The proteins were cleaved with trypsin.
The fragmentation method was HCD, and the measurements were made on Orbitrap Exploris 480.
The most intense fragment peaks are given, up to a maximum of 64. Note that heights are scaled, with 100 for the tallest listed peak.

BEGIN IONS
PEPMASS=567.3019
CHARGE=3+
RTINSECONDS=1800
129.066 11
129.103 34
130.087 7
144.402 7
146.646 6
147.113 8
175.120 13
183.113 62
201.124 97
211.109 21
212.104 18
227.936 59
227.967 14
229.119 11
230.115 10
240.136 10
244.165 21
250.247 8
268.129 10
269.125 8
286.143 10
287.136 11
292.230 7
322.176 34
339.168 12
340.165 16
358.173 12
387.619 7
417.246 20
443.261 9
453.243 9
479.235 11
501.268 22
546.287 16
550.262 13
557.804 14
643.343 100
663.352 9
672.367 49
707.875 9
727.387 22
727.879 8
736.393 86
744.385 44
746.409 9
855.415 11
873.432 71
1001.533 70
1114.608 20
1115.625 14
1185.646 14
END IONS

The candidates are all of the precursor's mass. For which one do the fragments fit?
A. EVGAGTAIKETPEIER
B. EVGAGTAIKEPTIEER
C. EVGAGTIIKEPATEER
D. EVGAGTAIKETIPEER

EVGAGTAIKETPEIER, labeled A.

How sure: very high
What each peak is: 175.120 = y1; 417.246 = y3; 546.287 = y4; 643.343 = y5; 322.176 = y5^2+; 744.385 = y6; 873.432 = y7; 1001.533 = y8; 501.268 = y8^2+; 1114.608 = y9; 557.804 = y9^2+; 1185.646 = y10; 672.367 = y12^2+; 707.875 = y13^2+; 736.393 = y14^2+; 229.119 = b2; 286.143 = b3; 287.136 = y2-17; 855.415 = y7-18; 663.352 = y12-18^2+; 727.387 = y14-18^2+; 727.879 = y14-17^2+; 211.109 = b2-18; 268.129 = b3-18; 339.168 = b4-18; 201.124 = a2; 129.066 = internal GA; 212.104 = internal AGT-18; 230.115 = internal AGT